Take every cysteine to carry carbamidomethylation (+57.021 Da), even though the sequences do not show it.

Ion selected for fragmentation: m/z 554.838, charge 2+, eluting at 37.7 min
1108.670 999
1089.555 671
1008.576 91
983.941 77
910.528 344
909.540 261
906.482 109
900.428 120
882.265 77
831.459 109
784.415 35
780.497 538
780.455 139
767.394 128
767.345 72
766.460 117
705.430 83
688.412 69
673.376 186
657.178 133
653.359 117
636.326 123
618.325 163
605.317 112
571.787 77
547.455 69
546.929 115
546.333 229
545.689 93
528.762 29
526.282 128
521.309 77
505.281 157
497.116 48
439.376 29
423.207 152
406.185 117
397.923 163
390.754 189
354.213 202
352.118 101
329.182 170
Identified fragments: y7 780.497, y7++ 390.754, y8 +E 909.540, b3 +KAE 329.182, b6 +PIN 653.359, b5-H2O 521.309, p-NH3++ 546.333, p 1108.670
Potential peptides:
#1 KAEPINLPVK (90%)
PTMs: none | Theoretical neutral mass: 1107.6652 Da | Explained intensity: 37% | Backbone bonds with an ion: 3 of 9 | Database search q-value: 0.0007 | From protein: Topoisomerase-4 subunit A (SAMN05444388_105220, A0A1M5P390) | Location: 193-202 | Organism: Flavobacterium johnsoniae | Observed mass: 1107.661 Da | Order taken from the database: K1-A2, P4-N6, L7-K10

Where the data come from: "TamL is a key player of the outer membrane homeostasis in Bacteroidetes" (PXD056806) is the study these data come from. The origin of the sample is Flavobacterium johnsoniae. Recorded for this sample: medium: CYE medium. Digestion of the proteins employed trypsin. The instrument used was timsTOF Pro.